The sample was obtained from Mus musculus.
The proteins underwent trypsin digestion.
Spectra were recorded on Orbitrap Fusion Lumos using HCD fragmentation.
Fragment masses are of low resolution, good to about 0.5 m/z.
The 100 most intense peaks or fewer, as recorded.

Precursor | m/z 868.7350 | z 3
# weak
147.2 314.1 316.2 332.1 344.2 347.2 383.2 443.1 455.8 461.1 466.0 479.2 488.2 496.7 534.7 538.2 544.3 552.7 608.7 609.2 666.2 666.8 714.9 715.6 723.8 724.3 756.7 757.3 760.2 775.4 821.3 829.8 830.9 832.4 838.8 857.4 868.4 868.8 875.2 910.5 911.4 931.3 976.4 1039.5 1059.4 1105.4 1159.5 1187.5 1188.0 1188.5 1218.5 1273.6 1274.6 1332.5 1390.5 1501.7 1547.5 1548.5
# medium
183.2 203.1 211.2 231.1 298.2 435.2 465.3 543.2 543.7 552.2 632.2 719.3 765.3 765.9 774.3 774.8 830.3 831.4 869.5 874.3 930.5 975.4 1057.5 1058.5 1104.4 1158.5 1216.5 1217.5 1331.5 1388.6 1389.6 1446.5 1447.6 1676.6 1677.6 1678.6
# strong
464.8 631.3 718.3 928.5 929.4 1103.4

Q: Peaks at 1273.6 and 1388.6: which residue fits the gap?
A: gap=115.0; residue=aspartate (D); residue mass=115.0

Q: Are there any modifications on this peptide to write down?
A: No modification to report.

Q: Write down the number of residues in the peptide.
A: Length: 23 residues.

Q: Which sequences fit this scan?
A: TEEDRENTQIDDTEPLSPVSNSK [99%]

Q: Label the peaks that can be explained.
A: y1 = 147.2 | a2 = 203.1 | b2 = 231.1 | a3 = 332.1 | y4 = 435.2 | y9++ = 464.8 | b8++ = 488.2 | b9++ = 552.2 | b10++ = 608.7 | y6 = 631.3 | y6 iso1 = 632.2 | b11++ = 666.2 | y7 = 718.3 | y7 iso1 = 719.3 | b12++ = 723.8 | b6 = 760.2 | b13++ = 774.3 | y8 = 831.4 | y8 iso1 = 832.4 | b14++ = 838.8 | b7 = 874.3 | b7 iso1 = 875.2 | y9-H2O = 910.5 | y9-NH3 = 911.4 | y9 = 928.5 | y9 iso1 = 929.4 | b8 = 975.4 | b8 iso1 = 976.4 | y10-H2O = 1039.5 | y10 = 1057.5 | y10 iso1 = 1058.5 | b9 = 1103.4 | b9 iso1 = 1104.4 | y11 = 1158.5 | y11 iso1 = 1159.5 | y21++ = 1187.5 | a10 = 1188.5 | b10 = 1216.5 | b10 iso1 = 1217.5 | y12 = 1273.6 | y12 iso1 = 1274.6 | b11 = 1331.5 | b11 iso1 = 1332.5 | y13 = 1388.6 | y13 iso1 = 1389.6 | b12 = 1446.5 | b12 iso1 = 1447.6 | y14 = 1501.7 | b13 = 1547.5 | b13 iso1 = 1548.5 | b14 = 1676.6 | b14 iso1 = 1677.6

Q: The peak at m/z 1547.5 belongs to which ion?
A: You are looking at b13 at m/z 1547.5, which corresponds to the first 13 residues (TEEDRENTQIDDT), charge 1+.

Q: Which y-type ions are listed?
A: y1, y4, y6, y7, y8, y9, y10, y11, y12, y13, y14 and y21.